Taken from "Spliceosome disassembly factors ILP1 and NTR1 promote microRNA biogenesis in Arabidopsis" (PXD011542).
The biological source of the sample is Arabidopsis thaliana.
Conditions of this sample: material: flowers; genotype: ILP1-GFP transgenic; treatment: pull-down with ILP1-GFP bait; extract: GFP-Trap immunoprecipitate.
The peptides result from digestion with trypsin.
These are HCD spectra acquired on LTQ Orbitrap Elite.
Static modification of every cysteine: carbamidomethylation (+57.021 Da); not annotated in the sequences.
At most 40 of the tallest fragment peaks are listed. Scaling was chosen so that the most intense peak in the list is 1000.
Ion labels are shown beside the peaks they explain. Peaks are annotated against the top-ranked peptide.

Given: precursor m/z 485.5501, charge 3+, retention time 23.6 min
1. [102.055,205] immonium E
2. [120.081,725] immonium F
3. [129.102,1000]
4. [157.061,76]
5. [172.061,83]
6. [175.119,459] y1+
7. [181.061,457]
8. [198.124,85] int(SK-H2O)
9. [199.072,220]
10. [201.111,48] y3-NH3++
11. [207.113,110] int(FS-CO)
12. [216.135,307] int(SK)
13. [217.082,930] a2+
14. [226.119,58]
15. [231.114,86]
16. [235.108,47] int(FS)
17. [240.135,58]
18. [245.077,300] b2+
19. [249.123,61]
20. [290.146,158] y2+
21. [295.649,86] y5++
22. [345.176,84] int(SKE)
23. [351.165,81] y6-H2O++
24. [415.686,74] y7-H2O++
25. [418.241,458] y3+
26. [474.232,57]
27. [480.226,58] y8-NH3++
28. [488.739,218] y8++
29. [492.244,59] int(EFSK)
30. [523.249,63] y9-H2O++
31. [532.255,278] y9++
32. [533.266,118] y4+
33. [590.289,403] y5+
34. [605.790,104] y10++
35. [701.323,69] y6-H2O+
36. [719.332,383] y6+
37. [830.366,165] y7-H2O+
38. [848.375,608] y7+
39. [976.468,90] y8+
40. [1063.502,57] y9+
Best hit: DEFSKEEGDKDR, probability 0.99
Chemical formula: C59H91N17O26
Error: -2.5 ppm
Bonds covered: 10 of 11
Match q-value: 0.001
Stretches of unproven order: D1-E2